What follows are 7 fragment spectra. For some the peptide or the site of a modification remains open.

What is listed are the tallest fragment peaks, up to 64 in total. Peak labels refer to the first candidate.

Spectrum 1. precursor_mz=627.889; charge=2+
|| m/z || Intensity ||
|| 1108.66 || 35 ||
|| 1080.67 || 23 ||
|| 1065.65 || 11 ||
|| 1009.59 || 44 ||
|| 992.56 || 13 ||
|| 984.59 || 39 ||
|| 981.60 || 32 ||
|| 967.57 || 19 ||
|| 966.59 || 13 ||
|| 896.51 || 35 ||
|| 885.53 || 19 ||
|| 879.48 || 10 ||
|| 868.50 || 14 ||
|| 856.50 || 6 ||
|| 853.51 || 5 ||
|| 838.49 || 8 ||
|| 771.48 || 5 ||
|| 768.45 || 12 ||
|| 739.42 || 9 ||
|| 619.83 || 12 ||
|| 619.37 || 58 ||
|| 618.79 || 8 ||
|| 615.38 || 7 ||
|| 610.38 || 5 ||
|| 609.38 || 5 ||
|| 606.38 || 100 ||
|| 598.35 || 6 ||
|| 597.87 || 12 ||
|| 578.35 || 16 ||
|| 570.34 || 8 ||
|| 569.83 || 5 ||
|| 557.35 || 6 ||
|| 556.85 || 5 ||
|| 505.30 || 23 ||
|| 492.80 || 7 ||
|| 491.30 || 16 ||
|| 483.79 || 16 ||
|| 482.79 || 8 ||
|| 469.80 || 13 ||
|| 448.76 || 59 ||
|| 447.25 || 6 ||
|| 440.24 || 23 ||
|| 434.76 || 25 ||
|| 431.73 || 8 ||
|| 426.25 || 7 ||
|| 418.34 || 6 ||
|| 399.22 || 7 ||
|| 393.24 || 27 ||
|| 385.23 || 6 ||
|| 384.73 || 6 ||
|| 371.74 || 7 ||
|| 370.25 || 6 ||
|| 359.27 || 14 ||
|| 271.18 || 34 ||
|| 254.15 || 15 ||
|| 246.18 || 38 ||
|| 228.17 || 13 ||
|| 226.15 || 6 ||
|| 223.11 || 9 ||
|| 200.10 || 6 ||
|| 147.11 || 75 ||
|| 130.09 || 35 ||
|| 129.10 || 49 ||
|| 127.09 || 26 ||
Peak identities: 147.11 y1+ +K; 246.18 y2+ +V; 359.27 y3+ +L; 615.38 y5+ +QQ; 771.48 y6+ +R; 885.53 y7+ +N; 984.59 y8+ +V; 492.80 y8++; 556.85 y9++ +K; 271.18 b2+ +(carb)-VK; 370.25 b3+ +V; 768.45 b6+ +NRQ; 384.73 b6++; 896.51 b7+ +Q; 448.76 b7++; 1009.59 b8+ +L; 505.30 b8++; 1108.66 b9+ +V; 129.10 y1-H2O+; 130.09 y1-NH3+; 228.17 y2-H2O+; 868.50 y7-NH3+; 434.76 y7-NH3++; 967.57 y8-NH3+; 254.15 b2-NH3+; 879.48 b7-NH3+; 440.24 b7-NH3++; 992.56 b8-NH3+; 981.60 a8+; 1080.67 a9+; 619.37 p-NH3++; 557.35 y9++ iso1
Leading candidate: (carb)-VKVNRQQLVK
Chance of being right: 0.70
Alternatives: VK(carb)VNRQQLVK 0.15
The peaks do not settle the modification site.

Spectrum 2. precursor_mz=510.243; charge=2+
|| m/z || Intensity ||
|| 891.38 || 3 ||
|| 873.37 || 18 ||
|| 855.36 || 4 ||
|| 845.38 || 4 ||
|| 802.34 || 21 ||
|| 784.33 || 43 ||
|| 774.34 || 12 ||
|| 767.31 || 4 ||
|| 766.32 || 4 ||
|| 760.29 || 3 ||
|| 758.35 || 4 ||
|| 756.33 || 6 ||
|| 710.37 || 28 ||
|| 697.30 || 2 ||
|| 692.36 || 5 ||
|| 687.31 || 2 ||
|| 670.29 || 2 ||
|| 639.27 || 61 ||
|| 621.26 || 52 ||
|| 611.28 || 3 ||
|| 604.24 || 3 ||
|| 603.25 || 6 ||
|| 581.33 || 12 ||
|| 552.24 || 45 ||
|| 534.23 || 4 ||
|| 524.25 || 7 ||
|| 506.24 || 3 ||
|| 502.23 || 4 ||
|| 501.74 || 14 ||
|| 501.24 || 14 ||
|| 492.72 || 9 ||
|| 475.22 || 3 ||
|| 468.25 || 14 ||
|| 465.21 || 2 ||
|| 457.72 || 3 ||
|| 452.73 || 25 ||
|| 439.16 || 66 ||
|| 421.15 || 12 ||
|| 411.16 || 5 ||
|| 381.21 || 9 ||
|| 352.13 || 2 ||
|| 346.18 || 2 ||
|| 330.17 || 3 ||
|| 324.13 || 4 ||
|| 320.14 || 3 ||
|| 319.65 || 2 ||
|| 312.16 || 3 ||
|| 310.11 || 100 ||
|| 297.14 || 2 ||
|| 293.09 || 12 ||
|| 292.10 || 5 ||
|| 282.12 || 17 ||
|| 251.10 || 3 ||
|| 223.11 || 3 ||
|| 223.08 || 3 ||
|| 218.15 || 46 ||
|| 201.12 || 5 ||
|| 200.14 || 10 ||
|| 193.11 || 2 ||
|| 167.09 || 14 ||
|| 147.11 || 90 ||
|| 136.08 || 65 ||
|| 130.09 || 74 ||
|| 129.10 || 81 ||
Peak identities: 147.11 y1+ +K; 218.15 y2+ +A; 381.21 y3+ +Y; 468.25 y4+ +S; 581.33 y5+ +I; 710.37 y6+ +E; 452.73 y7++ +H(cam); 310.11 b2+ +DH(cam); 439.16 b3+ +E; 552.24 b4+ +I; 639.27 b5+ +S; 320.14 b5++; 802.34 b6+ +Y; 873.37 b7+ +A; 129.10 y1-H2O+; 130.09 y1-NH3+; 200.14 y2-H2O+; 201.12 y2-NH3+; 692.36 y6-H2O+; 292.10 b2-H2O+; 421.15 b3-H2O+; 534.23 b4-H2O+; 621.26 b5-H2O+; 784.33 b6-H2O+; 855.36 b7-H2O+; 282.12 a2+; 411.16 a3+; 524.25 a4+; 611.28 a5+; 774.34 a6+; 845.38 a7+; 501.24 p-H2O++; 223.11 int(SY-CO); 251.10 int(SY); 312.16 int(EIS-H2O); 324.13 int(H(cam)E); 330.17 int(EIS); 136.08 imm. Y; 501.74 p-H2O++ iso1
Leading candidate: DH(cam)EISYAK
Chance of being right: 0.65
Alternatives: (cam)-DHEISYAK 0.10; something unlisted 0.25
The peaks do not settle the modification site.

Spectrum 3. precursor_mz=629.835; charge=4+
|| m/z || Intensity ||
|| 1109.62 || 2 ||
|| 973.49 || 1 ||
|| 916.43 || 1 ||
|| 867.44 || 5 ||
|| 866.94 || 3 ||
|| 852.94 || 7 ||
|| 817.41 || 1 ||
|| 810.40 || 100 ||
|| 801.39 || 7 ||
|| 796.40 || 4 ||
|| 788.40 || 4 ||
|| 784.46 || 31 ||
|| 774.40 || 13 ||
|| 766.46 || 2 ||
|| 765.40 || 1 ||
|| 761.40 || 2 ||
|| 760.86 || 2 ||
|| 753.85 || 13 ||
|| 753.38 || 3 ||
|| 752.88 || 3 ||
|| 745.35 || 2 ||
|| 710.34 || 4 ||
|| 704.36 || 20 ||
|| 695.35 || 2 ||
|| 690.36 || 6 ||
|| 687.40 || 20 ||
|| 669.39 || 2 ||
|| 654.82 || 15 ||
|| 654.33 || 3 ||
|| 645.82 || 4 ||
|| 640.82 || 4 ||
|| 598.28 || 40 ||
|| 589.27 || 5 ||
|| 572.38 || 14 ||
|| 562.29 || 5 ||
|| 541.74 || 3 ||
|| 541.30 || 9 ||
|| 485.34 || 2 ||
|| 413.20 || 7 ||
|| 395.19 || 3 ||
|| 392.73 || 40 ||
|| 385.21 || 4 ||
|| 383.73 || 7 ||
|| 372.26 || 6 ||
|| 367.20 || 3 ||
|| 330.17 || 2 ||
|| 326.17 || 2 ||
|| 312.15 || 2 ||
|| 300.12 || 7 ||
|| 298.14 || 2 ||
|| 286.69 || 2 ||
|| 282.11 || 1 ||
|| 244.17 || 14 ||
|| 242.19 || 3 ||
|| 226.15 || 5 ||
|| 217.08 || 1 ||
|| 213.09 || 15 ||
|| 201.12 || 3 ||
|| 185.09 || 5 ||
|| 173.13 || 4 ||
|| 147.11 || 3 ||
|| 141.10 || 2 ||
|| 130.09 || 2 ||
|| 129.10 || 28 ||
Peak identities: 147.11 y1+ +K; 244.17 y2+ +P; 372.26 y3+ +K; 485.34 y4+ +L; 572.38 y5+ +S; 286.69 y5++; 687.40 y6+ +D; 784.46 y7+ +P; 392.73 y7++; 1109.62 y10+ +PDL; 201.12 b2+ +IS; 330.17 b3+ +E; 129.10 y1-H2O+; 130.09 y1-NH3+; 226.15 y2-H2O+; 669.39 y6-H2O+; 383.73 y7-H2O++; 312.15 b3-H2O+; 173.13 a2+; 282.11 int(PDS-H2O); 300.12 int(PDS); 326.17 int(PDL); 413.20 int(LPDS); 541.30 int(PDSLK)
Leading candidate: ISEIQSILTGDIVPDLPDSLKPK with a calcium ion in place of two protons (+37.947 Da) (unlocalised)
Chance of being right: 0.90
Alternatives: n/a

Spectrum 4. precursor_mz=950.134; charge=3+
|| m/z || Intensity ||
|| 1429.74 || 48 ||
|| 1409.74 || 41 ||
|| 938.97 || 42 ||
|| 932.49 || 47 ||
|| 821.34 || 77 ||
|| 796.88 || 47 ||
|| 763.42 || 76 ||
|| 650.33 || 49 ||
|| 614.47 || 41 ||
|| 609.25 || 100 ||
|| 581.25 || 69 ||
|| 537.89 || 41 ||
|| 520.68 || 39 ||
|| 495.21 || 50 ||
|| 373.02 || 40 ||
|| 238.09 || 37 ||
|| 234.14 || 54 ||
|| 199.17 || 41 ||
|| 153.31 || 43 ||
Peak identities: 234.14 y2+ +SK; 650.33 y6+; 763.42 y7+ +L; 238.09 b2+ +(carb)-GH; 495.21 b4+ +WA; 609.25 b5+ +N; 821.34 b7+ +PD; 581.25 b11-H2O++
Leading candidate: (carb)-GHWANPDLASSLQYEM(ox)LLLTDSISK
Chance of being right: 0.40
Alternatives: something unlisted 0.60

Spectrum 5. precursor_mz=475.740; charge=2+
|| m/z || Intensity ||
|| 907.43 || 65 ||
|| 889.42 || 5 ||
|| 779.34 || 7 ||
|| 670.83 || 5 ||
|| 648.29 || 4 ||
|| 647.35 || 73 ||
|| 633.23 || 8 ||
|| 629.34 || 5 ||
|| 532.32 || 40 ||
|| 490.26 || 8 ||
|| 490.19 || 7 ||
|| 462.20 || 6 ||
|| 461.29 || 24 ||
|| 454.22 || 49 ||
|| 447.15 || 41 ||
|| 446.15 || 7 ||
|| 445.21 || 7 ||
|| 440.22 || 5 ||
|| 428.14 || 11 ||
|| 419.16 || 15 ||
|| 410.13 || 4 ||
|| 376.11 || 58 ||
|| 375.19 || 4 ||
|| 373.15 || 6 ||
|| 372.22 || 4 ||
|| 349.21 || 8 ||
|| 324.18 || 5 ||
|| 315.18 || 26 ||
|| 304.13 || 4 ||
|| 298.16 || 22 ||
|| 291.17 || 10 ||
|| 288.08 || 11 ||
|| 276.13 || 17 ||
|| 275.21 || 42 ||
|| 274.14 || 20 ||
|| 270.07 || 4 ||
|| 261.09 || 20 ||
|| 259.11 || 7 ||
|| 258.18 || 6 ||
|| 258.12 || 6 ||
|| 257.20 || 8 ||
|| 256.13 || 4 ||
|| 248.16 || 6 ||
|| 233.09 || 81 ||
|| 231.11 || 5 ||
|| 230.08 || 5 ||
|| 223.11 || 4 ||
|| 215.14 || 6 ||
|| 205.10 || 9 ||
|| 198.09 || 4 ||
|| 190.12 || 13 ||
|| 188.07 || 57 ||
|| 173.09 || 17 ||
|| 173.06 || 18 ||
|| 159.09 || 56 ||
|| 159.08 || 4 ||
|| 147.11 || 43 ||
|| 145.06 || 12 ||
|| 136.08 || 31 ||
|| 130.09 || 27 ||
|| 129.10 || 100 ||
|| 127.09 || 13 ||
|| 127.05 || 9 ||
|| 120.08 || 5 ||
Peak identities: 147.11 y1+ +K; 275.21 y2+ +K; 461.29 y3+ +W; 532.32 y4+ +A; 647.35 y5+ +D; 324.18 y5++; 440.22 y7++ +S(-h2o)Y; 304.13 b3+ +AS(-h2o)Y; 419.16 b4+ +D; 490.19 b5+ +A; 129.10 y1-H2O+; 130.09 y1-NH3+; 257.20 y2-H2O+; 258.18 y2-NH3+; 629.34 y5-H2O+; 276.13 a3+; 462.20 a5+; 373.15 int(DAW); 136.08 imm. Y; 159.09 imm. W
Leading candidate: AS(-h2o)YDAWKK
Chance of being right: 0.40
Alternatives: ASYD(-h2o)AWKK 0.30; something unlisted 0.30
The peaks do not settle the modification site.

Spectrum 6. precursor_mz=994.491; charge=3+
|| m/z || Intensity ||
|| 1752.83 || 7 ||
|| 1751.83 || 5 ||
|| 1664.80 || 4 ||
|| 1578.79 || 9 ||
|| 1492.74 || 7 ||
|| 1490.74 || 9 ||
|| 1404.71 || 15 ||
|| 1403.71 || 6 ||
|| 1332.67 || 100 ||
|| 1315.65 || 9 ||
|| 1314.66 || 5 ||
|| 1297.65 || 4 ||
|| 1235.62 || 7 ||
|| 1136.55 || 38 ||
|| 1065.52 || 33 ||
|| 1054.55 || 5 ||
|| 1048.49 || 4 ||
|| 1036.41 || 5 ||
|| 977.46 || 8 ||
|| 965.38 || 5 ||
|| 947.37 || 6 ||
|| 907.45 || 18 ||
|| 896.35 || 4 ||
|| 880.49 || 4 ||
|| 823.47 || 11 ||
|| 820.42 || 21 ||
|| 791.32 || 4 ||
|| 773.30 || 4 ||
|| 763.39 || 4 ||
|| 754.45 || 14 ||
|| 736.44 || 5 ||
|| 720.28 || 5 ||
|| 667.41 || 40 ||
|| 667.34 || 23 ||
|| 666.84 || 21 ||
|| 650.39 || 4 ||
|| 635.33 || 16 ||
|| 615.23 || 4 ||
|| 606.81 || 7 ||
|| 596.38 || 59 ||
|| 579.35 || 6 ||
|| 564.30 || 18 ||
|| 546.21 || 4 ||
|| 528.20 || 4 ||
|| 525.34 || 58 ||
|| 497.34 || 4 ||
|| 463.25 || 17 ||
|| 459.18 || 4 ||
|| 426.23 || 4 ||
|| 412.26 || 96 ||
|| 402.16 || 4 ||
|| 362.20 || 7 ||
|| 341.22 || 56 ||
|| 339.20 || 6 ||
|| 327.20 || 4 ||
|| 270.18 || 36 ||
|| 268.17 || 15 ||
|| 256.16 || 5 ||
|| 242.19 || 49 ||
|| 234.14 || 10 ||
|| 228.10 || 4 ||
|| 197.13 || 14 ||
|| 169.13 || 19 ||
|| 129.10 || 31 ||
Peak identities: 234.14 y2+ +SK; 362.20 y3+ +Q; 463.25 y4+ +T; 564.30 y5+ +T; 635.33 y6+ +A; 763.39 y7+ +Q; 820.42 y8+ +G; 907.45 y9+ +S; 1065.52 y11+ +AS; 1136.55 y12+ +A; 1235.62 y13+ +V; 1332.67 y14+ +P; 666.84 y14++; 1403.71 y15+ +A; 1490.74 y16+ +S; 1664.80 y18+ +SS; 1751.83 y19+ +S; 270.18 b2+ +(cam)-VL; 341.22 b3+ +A; 412.26 b4+ +A; 525.34 b5+ +L; 596.38 b6+ +A; 667.41 b7+ +A; 754.45 b8+ +S; 1048.49 y11-NH3+; 1314.66 y14-H2O+; 1315.65 y14-NH3+; 736.44 b8-H2O+; 823.47 b9-H2O+; 880.49 b10-H2O+; 1054.55 b12-H2O+; 129.10 a1+; 242.19 a2+; 497.34 a5+; 169.13 int(PV-CO); 197.13 int(PV); 256.16 int(LAA); 268.17 int(APV); 327.20 int(AALA); 339.20 int(APVA); 426.23 int(PVAAS); 667.34 y14++ iso1; 1752.83 y19+ iso1
Leading candidate: (cam)-VLAALAASSGSSSASSSSAPVAASSGQATTQSK
Chance of being right: 0.75
Alternatives: something unlisted 0.25

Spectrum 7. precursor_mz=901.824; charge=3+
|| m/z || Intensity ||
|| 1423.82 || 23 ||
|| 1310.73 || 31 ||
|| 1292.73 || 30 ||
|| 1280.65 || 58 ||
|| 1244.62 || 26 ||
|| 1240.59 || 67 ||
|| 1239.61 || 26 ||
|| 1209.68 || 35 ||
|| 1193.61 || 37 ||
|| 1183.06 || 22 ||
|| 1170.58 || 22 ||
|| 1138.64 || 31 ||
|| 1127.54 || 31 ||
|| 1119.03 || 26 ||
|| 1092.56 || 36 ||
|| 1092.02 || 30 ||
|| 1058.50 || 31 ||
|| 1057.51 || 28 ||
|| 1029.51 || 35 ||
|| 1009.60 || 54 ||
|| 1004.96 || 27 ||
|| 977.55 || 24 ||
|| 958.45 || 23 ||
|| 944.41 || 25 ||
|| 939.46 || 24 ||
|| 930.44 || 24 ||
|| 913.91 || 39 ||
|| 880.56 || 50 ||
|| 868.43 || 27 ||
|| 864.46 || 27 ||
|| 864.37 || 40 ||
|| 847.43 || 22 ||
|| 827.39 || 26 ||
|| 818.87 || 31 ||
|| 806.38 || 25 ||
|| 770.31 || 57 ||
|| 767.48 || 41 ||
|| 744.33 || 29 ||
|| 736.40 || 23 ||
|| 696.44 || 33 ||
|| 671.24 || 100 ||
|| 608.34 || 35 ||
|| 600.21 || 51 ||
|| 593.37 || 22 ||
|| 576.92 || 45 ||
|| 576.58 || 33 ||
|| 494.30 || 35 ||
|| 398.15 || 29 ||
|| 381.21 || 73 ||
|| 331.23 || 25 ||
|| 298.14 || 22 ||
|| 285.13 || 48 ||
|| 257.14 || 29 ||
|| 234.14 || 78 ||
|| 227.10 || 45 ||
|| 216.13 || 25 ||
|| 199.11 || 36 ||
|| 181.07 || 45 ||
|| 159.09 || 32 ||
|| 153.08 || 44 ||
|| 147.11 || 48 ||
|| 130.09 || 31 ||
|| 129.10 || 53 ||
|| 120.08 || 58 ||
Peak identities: none made
Leading candidate: unidentified

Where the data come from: The peptides come from proteins digested with trypsin. Instrument: Orbitrap Exploris 480; fragmentation: HCD.